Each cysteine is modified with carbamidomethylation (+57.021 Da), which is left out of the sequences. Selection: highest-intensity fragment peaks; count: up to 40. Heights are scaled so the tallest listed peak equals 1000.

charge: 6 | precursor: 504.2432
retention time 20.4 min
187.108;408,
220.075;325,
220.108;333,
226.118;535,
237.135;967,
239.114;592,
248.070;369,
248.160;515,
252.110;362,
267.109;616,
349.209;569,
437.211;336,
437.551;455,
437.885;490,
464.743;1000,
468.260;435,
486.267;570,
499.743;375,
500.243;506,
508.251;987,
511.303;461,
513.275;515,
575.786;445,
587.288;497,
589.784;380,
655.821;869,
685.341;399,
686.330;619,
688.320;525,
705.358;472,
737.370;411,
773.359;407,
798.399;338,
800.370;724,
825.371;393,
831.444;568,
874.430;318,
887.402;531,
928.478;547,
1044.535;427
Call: KNWVERN[Deamidated]SYSCSVVHEGLHNHHTTK - low; or KN[Deamidated]WVERNSYSCSVVHEGLHNHHTTK - very low
Too few site-determining ions to place the modification firmly.
Measured neutral mass: 3019.416 Da
Marked peaks for the first candidate:
187.108;408 int SV,
220.075;325 int SC-CO,
220.108;333 ?,
226.118;535 b2-NH3,
237.135;967 int VH,
239.114;592 int HT,
248.070;369 int SC,
248.160;515 y2,
252.110;362 int HN,
267.109;616 int HE,
349.209;569 y3,
437.211;336 int HEGL,
437.551;455 y11 3+,
437.885;490 y11 3+ M+1,
464.743;1000 ?,
468.260;435 y4-H2O,
486.267;570 y4,
499.743;375 b8-NH3 2+,
500.243;506 ?,
508.251;987 b8 2+,
511.303;461 ?,
513.275;515 ?,
575.786;445 ?,
587.288;497 y10 2+,
589.784;380 b9 2+,
655.821;869 y11 2+,
685.341;399 ?,
686.330;619 ?,
688.320;525 ?,
705.358;472 y12 2+,
737.370;411 y6,
773.359;407 ?,
798.399;338 y14 2+,
800.370;724 ?,
825.371;393 ?,
831.444;568 ?,
874.430;318 y7,
887.402;531 ?,
928.478;547 ?,
1044.535;427 y9

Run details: The proteins had been digested by trypsin. The instrument was Q Exactive, and the fragmentation method was HCD.